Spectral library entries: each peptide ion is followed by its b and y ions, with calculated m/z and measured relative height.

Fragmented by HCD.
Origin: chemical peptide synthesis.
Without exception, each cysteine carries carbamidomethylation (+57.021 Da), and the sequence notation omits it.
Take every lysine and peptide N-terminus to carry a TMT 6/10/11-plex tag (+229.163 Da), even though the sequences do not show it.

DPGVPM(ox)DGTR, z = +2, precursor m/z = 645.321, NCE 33
1) 175.119   12 "y1"
2) 333.188   92 "y3"
3) 345.197   100 "b1"
4) 442.250   2 "b2"
5) 448.215   5 "y4"
6) 499.271   7 "b3"
7) 598.340   49 "b4"
8) 692.303   10 "y6"
9) 842.428   2 "b6"
10) 848.393   2 "y8"
11) 945.446   32 "y9"
12) 957.455   13 "b7"

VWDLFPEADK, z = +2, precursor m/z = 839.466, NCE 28
1) 329.239   54 "b1"
2) 376.276   85 "y1"
3) 394.721   2 "y5++"
4) 491.303   9 "y2"
5) 515.318   17 "b2"
6) 562.340   16 "y3"
7) 630.345   85 "b3"
8) 675.351   1 "y9++"
9) 691.382   3 "y4"
10) 743.429   39 "b4"
11) 788.435   100 "y5"
12) 890.497   71 "b5"
13) 935.504   26 "y6"
14) 1048.588   41 "y7"
15) 1116.593   9 "b7"
16) 1163.615   12 "y8"
17) 1187.630   3 "b8"
18) 1302.657   23 "b9"
19) 1349.694   22 "y9"

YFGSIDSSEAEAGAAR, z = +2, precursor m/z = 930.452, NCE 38
1) 175.119   52 "y1"
2) 246.156   8 "y2"
3) 317.193   7 "y3"
4) 374.215   13 "y4"
5) 393.234   80 "b1"
6) 445.252   65 "y5"
7) 540.302   32 "b2"
8) 574.294   6 "y6"
9) 597.323   25 "b3"
10) 645.331   40 "y7"
11) 684.355   35 "b4"
12) 774.374   6 "y8"
13) 797.440   16 "b5"
14) 861.406   9 "y9"
15) 912.466   58 "b6"
16) 948.438   100 "y10"
17) 999.498   9 "b7"
18) 1063.465   18 "y11"
19) 1086.531   10 "b8"
20) 1176.549   5 "y12"
21) 1215.573   11 "b9"
22) 1263.581   6 "y13"
23) 1286.610   6 "b10"
24) 1320.603   18 "y14"
25) 1415.653   5 "b11"
26) 1467.671   17 "y15"

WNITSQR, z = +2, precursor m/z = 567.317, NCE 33
1) 175.119   100 "y1"
2) 303.178   7 "y2"
3) 390.210   8 "y3"
4) 416.250   38 "b1"
5) 491.257   19 "y4"
6) 530.292   53 "b2"
7) 604.341   17 "y5"
8) 643.377   56 "b3"
9) 718.384   53 "y6"
10) 744.424   54 "b4"
11) 831.456   25 "b5"
12) 959.515   24 "b6"

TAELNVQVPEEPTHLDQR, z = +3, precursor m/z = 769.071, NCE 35
1) 175.119   5 "y1"
2) 303.178   52 "y2"
3) 331.218   3 "b1"
4) 334.677   3 "y5++"
5) 402.255   8 "b2"
6) 418.204   3 "y3"
7) 433.728   2 "y7++"
8) 531.298   46 "b3"
9) 611.297   7 "y10++"
10) 644.382   32 "b4"
11) 668.347   5 "y5"
12) 758.425   100 "b5"
13) 769.395   16 "y6"
14) 857.493   30 "b6"
15) 866.448   34 "y7"
16) 985.552   29 "b7"
17) 995.490   8 "y8"
18) 1084.620   7 "b8"
19) 1124.533   6 "y9"
20) 1221.586   62 "y10"
21) 1320.654   6 "y11"
22) 1448.713   1 "y12"

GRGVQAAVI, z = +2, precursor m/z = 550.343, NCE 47
1) 132.102   12 "y1"
2) 231.170   11 "y2"
3) 287.192   3 "b1"
4) 300.195   11 "b4++"
5) 364.224   100 "b5++"
6) 399.743   70 "b6++"
7) 435.261   35 "b7++"
8) 443.293   6 "b2"
9) 484.796   2 "b8++"
10) 500.314   4 "b3"
11) 599.383   17 "b4"
12) 727.441   18 "b5"
13) 798.478   20 "b6"
14) 869.515   11 "b7"

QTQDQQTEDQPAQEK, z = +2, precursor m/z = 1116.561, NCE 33
1) 358.229   44 "b1"
2) 376.276   61 "y1"
3) 459.276   22 "b2"
4) 505.318   33 "y2"
5) 587.335   22 "b3"
6) 633.377   33 "y3"
7) 702.362   100 "b4"
8) 801.467   100 "y5"
9) 830.421   22 "b5"
10) 929.525   67 "y6"
11) 958.479   22 "b6"
12) 1044.552   11 "y7"
13) 1059.527   11 "b7"
14) 1173.595   11 "y8"
15) 1188.569   11 "b8"
16) 1274.643   11 "y9"
17) 1303.596   50 "b9"
18) 1431.655   22 "b10"

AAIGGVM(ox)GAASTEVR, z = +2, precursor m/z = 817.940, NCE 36
1) 175.119   35 "y1"
2) 274.187   64 "y2"
3) 301.207   62 "b1"
4) 372.244   100 "b2"
5) 403.230   10 "y3"
6) 485.328   58 "b3"
7) 504.278   10 "y4"
8) 542.350   20 "b4"
9) 591.310   6 "y5"
10) 599.371   25 "b5"
11) 662.347   7 "y6"
12) 698.440   30 "b6"
13) 733.384   4 "y7"
14) 790.405   19 "y8"
15) 902.497   2 "b8"
16) 937.441   2 "y9"
17) 973.534   5 "b9"
18) 1044.571   3 "b10"
19) 1093.531   1 "y11"
20) 1150.552   5 "y12"
21) 1263.636   2 "y13"
22) 1334.673   2 "y14"
23) 1361.693   1 "b13"

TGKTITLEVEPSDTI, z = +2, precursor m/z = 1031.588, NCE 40
1) 132.102   2 "y1"
2) 233.150   8 "y2"
3) 331.218   5 "b1"
4) 388.239   1 "b2"
5) 532.261   11 "y5"
6) 587.384   32 "b7++"
7) 651.905   100 "b8++"
8) 701.440   15 "b9++"
9) 745.497   9 "b3"
10) 765.961   11 "b10++"
11) 814.487   1 "b11++"
12) 846.545   12 "b4"
13) 959.629   9 "b5"
14) 1060.677   11 "b6"
15) 1173.761   7 "b7"
16) 1302.803   15 "b8"
17) 1401.872   4 "b9"
18) 1530.914   1 "b10"

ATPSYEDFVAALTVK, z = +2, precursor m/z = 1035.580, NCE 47
1) 301.207   100 "b1"
2) 376.276   47 "y1"
3) 402.255   60 "b2"
4) 475.344   18 "y2"
5) 576.392   14 "y3"
6) 586.340   19 "b4"
7) 689.476   6 "y4"
8) 749.403   7 "b5"
9) 760.513   4 "y5"
10) 831.550   3 "y6"
11) 878.446   6 "b6"
12) 993.473   34 "b7"
13) 1140.541   7 "b8"
14) 1239.609   2 "b9"
15) 1310.647   1 "b10"

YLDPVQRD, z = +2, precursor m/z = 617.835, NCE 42
1) 290.146   3 "y2"
2) 393.234   24 "b1"
3) 418.204   3 "y3"
4) 506.318   13 "b2"
5) 614.326   100 "y5"
6) 621.345   77 "b3"
7) 718.397   6 "b4"
8) 817.466   6 "b5"
9) 842.437   2 "y7"
10) 945.524   2 "b6"

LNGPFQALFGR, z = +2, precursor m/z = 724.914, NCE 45
1) 175.119   97 "y1"
2) 232.140   19 "y2"
3) 343.254   60 "b1"
4) 379.209   18 "y3"
5) 457.297   39 "b2"
6) 514.319   100 "b3"
7) 563.330   13 "y5"
8) 691.389   14 "y6"
9) 758.440   42 "b5"
10) 886.498   45 "b6"
11) 957.536   26 "b7"
12) 992.531   20 "y9"
13) 1106.574   16 "y10"

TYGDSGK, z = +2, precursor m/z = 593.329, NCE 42
1) 331.218   57 "b1"
2) 376.276   25 "y1"
3) 433.297   19 "y2"
4) 494.281   21 "b2"
5) 520.329   100 "y3"
6) 551.303   8 "b3"
7) 635.356   14 "y4"
8) 666.330   64 "b4"
9) 692.378   43 "y5"
10) 753.362   9 "b5"
11) 810.383   8 "b6"
12) 855.441   48 "y6"